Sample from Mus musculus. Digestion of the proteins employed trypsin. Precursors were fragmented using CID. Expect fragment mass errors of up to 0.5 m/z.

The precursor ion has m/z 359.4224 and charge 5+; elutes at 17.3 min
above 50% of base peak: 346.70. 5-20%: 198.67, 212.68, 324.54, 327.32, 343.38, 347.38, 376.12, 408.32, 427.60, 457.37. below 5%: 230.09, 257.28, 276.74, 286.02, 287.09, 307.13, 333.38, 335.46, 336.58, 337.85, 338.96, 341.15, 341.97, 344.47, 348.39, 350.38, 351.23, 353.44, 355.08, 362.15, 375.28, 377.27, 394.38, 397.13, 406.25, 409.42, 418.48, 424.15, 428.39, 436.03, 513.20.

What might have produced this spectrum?
(tmt)-GHM(ox)VGK(tmt)PVHK(tmt)
ID confidence: 95%

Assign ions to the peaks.
* 406.25 = b2-H2O
* 408.32 = y7+++
* 424.15 = b2
* 427.60 = b8+++
* 457.37 = y8+++

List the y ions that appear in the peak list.
y7 and y8.